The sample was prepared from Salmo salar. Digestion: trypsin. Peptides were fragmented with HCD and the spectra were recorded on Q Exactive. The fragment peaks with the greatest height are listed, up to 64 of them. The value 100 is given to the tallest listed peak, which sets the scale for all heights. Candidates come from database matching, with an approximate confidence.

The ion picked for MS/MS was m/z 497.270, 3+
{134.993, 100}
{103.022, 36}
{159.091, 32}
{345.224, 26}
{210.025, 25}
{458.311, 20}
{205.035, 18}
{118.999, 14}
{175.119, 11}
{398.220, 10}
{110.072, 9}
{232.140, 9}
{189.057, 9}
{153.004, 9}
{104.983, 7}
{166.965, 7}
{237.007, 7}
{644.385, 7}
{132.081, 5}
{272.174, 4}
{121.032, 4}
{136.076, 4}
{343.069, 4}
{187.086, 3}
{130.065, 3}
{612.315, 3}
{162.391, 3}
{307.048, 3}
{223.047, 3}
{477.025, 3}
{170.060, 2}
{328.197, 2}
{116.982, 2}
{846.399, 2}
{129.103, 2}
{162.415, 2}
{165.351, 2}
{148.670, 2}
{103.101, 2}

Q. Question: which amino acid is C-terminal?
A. It is arginine (R).

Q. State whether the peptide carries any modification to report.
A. None.

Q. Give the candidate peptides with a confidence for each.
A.
  IFHVDYAWILGR	0.99

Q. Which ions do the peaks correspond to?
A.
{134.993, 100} unknown
{103.022, 36} unknown
{159.091, 32} immonium W
{345.224, 26} y3
{210.025, 25} unknown
{458.311, 20} y4
{205.035, 18} unknown
{118.999, 14} unknown
{175.119, 11} y1
{398.220, 10} b3
{110.072, 9} immonium H
{232.140, 9} y2
{189.057, 9} unknown
{153.004, 9} unknown
{104.983, 7} unknown
{166.965, 7} unknown
{237.007, 7} unknown
{644.385, 7} y5
{132.081, 5} unknown
{272.174, 4} unknown
{121.032, 4} unknown
{136.076, 4} immonium Y
{343.069, 4} unknown
{187.086, 3} unknown
{130.065, 3} unknown
{612.315, 3} b5
{162.391, 3} unknown
{307.048, 3} unknown
{223.047, 3} unknown
{477.025, 3} unknown
{170.060, 2} unknown
{328.197, 2} y3-17
{116.982, 2} unknown
{846.399, 2} b7
{129.103, 2} unknown
{162.415, 2} unknown
{165.351, 2} unknown
{148.670, 2} unknown
{103.101, 2} unknown

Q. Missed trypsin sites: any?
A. The peptide contains none.

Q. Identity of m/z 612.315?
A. The peak at m/z 612.315 is b5: the first 5 residues (IFHVD), charge 1+.

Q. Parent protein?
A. Apolipoprotein D (LOC106590494, A0A1S3QAT7), residues 135 to 146 (not unique: other genes encoding it, 1).

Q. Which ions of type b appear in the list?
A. b3, b5 and b7.